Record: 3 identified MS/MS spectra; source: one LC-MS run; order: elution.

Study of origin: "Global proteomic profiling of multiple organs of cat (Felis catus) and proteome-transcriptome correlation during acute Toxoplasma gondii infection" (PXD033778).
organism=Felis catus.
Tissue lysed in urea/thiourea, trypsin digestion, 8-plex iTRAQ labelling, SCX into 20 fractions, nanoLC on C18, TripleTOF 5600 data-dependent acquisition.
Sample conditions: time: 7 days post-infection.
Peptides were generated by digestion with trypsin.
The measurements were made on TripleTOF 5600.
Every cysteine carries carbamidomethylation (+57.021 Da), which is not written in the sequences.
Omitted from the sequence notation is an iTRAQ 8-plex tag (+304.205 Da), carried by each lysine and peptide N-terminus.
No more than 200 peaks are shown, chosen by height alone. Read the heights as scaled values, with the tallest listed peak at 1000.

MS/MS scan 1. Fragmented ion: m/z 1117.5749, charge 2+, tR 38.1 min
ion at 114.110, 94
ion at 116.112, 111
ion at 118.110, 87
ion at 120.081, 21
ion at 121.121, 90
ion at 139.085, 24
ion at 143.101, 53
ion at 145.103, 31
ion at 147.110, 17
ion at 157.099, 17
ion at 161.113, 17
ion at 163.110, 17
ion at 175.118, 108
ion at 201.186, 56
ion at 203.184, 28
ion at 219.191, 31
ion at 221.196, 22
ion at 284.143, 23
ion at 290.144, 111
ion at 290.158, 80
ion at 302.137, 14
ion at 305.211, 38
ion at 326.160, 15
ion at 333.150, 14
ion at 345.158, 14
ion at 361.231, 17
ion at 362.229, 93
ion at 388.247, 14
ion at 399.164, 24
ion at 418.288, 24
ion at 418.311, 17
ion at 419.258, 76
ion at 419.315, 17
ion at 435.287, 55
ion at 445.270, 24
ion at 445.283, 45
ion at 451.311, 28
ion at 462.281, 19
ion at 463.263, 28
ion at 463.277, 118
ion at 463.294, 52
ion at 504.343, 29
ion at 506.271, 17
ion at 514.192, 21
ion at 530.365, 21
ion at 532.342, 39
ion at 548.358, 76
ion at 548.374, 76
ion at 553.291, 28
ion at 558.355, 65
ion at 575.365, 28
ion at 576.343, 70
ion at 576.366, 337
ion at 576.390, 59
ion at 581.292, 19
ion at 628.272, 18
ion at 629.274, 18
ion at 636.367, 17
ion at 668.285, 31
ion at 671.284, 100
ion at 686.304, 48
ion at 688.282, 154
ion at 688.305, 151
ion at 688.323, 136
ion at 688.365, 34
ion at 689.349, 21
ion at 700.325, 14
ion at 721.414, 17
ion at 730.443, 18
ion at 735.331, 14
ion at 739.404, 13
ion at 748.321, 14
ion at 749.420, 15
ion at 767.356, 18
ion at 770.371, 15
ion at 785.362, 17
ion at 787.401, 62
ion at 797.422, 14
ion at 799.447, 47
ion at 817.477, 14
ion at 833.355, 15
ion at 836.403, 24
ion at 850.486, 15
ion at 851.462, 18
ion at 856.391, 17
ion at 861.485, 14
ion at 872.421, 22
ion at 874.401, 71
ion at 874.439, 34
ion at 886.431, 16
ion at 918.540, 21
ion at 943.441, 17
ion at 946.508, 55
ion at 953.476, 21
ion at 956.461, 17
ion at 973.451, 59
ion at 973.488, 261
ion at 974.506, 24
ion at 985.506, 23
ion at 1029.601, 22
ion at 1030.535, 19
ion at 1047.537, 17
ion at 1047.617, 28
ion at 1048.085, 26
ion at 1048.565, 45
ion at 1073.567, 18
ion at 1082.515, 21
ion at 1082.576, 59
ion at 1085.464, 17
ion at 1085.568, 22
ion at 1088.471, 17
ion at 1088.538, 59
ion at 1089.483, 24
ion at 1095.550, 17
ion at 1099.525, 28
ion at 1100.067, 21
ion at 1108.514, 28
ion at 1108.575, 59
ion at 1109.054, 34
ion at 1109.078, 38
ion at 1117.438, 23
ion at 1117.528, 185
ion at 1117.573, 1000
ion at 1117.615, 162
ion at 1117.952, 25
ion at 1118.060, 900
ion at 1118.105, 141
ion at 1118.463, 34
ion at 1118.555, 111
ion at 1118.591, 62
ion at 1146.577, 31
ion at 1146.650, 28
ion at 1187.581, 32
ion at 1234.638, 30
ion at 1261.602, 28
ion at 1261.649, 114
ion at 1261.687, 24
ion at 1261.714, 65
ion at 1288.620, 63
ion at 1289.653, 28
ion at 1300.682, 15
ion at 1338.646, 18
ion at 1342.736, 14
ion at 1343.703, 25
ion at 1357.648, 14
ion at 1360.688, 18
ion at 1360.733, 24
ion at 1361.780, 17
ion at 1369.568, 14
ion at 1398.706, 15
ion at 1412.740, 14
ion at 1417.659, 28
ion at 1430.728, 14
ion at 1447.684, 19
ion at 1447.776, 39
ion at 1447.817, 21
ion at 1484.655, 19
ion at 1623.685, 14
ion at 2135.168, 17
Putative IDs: {"GTLPGSETVDVSVPWDDR": "high"}
Fragment assignments: [(1117.573, "p(2+)"), (576.366, "b3"), (973.488, "y8"), (688.305, "y5"), (463.277, "b2"), (1261.649, "b10"), (290.144, "y2"), (116.112, "tag reporter"), (175.118, "y1"), (671.284, "y5-17"), (114.110, "tag reporter"), (362.229, "b1"), (121.121, "tag reporter"), (118.110, "tag reporter"), (548.374, "a3"), (874.401, "y7"), (558.355, "b3-18"), (1288.620, "y11"), (1108.575, "p-18(2+)"), (435.287, "a2"), (946.508, "b7"), (799.447, "b6-18"), (1447.776, "b12"), (305.211, "cleaved tag"), (1109.078, "p-18(2+) iso1"), (1109.054, "p-17(2+)"), (1187.581, "y10"), (1146.650, "b9"), (1417.659, "y12"), (1360.733, "b11"), (399.164, "int PWD"), (445.270, "b2-18"), (514.192, "int PWDD"), (730.443, "b5"), (856.391, "y7-18"), (956.461, "y8-17"), (886.431, "y16(2+)"), (1342.736, "b11-18"), (302.137, "int DVS"), (700.325, "y12-18(2+)"), (817.477, "b6")]

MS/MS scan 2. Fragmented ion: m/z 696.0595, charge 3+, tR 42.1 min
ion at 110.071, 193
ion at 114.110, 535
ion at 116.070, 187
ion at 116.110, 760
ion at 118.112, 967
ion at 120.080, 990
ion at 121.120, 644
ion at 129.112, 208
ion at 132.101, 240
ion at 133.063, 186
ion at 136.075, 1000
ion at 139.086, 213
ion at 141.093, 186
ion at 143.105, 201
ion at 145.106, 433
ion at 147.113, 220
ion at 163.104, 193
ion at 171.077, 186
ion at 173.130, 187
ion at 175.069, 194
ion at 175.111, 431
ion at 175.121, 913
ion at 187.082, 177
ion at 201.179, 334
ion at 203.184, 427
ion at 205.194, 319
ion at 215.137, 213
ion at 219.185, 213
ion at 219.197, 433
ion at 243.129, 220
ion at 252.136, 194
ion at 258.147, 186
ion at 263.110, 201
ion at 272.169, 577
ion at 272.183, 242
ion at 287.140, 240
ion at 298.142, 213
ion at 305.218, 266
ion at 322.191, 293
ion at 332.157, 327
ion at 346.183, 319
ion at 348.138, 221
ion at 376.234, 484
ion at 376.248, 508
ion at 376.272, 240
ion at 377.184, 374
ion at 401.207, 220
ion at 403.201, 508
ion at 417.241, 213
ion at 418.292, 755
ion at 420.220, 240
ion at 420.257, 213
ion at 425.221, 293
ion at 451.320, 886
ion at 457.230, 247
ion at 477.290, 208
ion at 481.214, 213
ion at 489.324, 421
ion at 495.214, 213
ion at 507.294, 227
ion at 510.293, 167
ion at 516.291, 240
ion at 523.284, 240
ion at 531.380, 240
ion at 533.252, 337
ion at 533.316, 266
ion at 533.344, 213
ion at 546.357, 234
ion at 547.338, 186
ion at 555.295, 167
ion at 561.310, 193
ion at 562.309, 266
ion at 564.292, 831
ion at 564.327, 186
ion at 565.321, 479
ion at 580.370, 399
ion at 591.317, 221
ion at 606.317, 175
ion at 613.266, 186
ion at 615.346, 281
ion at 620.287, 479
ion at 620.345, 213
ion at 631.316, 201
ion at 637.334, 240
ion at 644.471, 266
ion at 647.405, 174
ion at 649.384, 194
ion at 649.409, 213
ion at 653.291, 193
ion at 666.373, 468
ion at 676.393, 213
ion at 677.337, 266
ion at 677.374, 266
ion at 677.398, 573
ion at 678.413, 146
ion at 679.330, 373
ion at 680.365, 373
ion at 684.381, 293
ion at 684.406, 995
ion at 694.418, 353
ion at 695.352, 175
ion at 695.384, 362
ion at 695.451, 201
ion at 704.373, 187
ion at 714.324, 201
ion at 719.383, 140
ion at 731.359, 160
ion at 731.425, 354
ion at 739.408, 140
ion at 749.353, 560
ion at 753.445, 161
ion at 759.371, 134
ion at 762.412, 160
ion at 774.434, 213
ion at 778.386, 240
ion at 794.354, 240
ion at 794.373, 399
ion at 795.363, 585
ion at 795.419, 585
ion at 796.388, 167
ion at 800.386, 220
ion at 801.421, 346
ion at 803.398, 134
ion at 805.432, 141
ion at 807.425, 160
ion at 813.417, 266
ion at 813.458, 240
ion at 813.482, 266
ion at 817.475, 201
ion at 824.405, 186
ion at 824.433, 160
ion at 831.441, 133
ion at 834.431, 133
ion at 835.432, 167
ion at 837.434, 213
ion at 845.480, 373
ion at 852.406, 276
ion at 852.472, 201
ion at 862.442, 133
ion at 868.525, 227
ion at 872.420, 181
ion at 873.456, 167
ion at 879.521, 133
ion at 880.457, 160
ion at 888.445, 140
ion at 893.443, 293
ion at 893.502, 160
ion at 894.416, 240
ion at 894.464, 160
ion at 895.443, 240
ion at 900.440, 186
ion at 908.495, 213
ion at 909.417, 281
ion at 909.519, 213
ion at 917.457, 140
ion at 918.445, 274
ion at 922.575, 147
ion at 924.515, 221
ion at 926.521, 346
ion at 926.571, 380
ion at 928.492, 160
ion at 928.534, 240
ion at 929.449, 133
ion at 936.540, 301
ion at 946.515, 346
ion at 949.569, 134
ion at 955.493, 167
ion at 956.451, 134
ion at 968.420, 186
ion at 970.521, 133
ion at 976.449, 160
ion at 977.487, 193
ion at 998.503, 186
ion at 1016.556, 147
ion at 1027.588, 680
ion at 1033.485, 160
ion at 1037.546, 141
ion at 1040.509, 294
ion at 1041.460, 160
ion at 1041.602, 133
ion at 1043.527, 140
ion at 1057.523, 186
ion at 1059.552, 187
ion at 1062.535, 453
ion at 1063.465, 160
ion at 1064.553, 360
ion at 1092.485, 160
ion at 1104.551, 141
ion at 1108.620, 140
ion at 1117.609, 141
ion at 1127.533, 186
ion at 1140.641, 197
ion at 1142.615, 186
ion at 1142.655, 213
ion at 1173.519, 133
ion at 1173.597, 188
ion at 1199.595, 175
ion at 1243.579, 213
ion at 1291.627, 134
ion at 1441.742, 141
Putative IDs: {"DISGPATLTLEPAELVR": "fairly high"}
Fragment assignments: [(684.406, "y6"), (118.112, "tag reporter"), (175.121, "y1"), (116.110, "tag reporter"), (1027.588, "y9"), (121.120, "tag reporter"), (114.110, "tag reporter"), (845.480, "b6"), (926.521, "y8"), (946.515, "b7"), (533.316, "b2"), (677.374, "b4"), (813.458, "y7"), (774.434, "b5"), (1142.655, "b9-18"), (620.345, "b3"), (909.519, "y8-17"), (817.475, "a6"), (649.384, "a4"), (928.492, "b7-18"), (1041.602, "b8-18")]

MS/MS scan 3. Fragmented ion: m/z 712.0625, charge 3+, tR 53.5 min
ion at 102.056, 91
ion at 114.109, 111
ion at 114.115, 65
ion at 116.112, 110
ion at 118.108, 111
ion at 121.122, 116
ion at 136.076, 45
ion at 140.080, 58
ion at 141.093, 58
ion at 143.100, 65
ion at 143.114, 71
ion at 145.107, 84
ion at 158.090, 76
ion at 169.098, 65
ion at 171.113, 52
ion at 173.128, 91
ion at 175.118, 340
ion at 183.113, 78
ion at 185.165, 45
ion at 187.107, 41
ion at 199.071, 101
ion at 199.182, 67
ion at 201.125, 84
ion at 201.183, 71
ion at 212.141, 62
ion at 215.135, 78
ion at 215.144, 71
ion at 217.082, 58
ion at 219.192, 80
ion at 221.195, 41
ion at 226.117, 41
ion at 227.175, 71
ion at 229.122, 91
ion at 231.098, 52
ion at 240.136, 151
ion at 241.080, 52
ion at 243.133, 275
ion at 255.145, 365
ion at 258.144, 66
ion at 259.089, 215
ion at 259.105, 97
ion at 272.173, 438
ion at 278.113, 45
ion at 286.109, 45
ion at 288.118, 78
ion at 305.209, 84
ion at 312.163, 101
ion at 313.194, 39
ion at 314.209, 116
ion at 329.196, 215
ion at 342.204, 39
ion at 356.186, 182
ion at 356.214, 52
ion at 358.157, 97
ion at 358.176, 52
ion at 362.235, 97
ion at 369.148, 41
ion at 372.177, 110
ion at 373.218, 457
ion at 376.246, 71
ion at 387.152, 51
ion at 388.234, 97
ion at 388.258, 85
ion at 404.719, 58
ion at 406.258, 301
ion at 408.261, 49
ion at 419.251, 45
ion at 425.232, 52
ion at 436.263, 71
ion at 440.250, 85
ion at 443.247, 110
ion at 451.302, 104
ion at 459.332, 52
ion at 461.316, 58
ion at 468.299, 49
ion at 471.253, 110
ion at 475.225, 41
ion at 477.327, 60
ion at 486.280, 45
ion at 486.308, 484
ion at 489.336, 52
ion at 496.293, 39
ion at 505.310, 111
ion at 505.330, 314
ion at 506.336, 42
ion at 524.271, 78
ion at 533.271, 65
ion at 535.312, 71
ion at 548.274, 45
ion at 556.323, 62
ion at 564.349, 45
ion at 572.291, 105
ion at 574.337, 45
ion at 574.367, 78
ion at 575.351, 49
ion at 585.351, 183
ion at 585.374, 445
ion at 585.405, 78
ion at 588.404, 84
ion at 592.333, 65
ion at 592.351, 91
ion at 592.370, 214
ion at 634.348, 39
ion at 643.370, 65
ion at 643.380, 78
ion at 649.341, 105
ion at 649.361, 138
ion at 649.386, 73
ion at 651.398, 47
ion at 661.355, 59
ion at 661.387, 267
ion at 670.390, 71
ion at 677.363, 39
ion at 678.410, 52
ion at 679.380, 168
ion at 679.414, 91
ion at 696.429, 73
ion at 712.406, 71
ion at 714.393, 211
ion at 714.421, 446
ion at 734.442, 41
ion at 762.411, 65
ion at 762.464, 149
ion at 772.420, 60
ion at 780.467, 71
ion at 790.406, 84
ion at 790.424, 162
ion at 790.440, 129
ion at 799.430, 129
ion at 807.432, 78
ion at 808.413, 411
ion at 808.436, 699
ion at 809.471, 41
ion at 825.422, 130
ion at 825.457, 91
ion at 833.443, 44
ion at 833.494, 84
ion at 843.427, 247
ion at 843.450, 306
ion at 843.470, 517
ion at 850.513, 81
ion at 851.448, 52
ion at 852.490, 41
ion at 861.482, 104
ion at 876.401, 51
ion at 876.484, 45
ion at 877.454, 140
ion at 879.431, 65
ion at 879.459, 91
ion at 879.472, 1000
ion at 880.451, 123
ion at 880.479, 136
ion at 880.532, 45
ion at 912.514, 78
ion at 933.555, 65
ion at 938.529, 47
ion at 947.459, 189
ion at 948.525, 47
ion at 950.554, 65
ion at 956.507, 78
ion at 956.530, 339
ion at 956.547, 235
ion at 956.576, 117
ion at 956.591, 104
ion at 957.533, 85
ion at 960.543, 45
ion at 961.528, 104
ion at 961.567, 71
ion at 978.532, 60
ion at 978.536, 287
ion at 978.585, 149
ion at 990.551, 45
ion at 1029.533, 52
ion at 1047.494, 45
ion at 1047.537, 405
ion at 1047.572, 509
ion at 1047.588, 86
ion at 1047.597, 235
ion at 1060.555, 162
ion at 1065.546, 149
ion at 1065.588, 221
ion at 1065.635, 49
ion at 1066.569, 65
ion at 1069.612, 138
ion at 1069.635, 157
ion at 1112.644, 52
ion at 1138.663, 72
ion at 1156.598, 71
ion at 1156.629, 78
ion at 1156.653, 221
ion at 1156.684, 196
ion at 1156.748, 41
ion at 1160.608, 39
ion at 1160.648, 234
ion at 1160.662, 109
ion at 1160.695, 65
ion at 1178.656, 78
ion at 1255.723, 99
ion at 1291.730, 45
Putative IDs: {"TVSSEAVSLLEEVITPR": "high"}
Fragment assignments: [(879.472, "b6"), (808.436, "b5"), (1047.572, "b8-18"), (486.308, "y4"), (373.218, "y3"), (714.421, "y6"), (585.374, "y5"), (272.173, "y2"), (255.145, "y2-17"), (175.118, "y1"), (505.330, "b2"), (843.450, "y7"), (406.258, "b1"), (978.536, "b7"), (243.133, "int LE"), (661.387, "b4-18"), (956.547, "y8"), (1160.648, "b9-18"), (1065.588, "b8"), (1156.653, "y10"), (592.370, "b3"), (356.186, "y3-17"), (679.380, "b4"), (790.424, "b5-18"), (1069.635, "y9"), (240.136, "int AVS-18"), (880.479, "b6 iso1"), (121.122, "tag reporter"), (314.209, "int SLL"), (118.108, "tag reporter"), (114.109, "tag reporter"), (116.112, "tag reporter"), (372.177, "int LEE"), (443.247, "int SLLE"), (199.071, "int SE-18"), (1255.723, "y11"), (102.056, "Imm-E"), (173.128, "int SL-28"), (825.457, "y7-18"), (201.125, "int SL"), (288.118, "int SEA"), (183.113, "int SL-18"), (1178.656, "b9"), (158.090, "y1-17"), (1138.663, "y10-18"), (227.175, "int LL"), (535.312, "y9(2+)"), (199.182, "int LL-28"), (258.144, "int AVS"), (114.115, "tag reporter"), (169.098, "int VS-18"), (477.327, "a2"), (217.082, "int SE"), (171.113, "int AV"), (468.299, "y4-18"), (651.398, "a4"), (938.529, "y8-18"), (960.543, "b7-18"), (1291.730, "b10"), (506.336, "b2 iso1"), (187.107, "int VS"), (342.204, "int EVI")]